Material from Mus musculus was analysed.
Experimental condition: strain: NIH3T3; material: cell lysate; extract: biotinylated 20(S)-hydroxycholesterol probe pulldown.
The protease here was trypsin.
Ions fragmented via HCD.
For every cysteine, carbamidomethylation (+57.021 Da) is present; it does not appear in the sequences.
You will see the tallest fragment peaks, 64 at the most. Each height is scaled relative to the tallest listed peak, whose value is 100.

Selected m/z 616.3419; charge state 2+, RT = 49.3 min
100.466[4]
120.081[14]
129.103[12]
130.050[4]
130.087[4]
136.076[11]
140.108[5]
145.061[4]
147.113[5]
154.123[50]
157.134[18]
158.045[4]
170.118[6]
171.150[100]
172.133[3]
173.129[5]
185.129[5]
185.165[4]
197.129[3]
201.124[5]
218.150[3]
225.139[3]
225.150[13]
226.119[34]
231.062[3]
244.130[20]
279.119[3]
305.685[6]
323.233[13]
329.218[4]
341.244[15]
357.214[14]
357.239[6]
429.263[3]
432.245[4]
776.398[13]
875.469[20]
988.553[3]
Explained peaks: 147.11 is y1 +K, 218.15 is y2 +A, 432.25 is y4 +DV, 776.40 is y7 +NMV, 875.47 is y8 +V, 988.55 is y9 +I, 145.06 is b1 +(carb)-T, 244.13 is b2 +V, 357.21 is b3 +I, 129.10 is y1-H2O, 130.09 is y1-NH3, 201.12 is y2-NH3, 226.12 is b2-H2O, 329.22 is a3
Putative IDs:
1. (carb)-TVIVNMVDVAK	90%
Mods: carbamylation on the N-terminus
Formula: C53H94N14O17S
Share of listed intensity explained: 32%
Backbone bonds with an ion: 7 of 10
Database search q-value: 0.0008
Observed mass: 1230.669 Da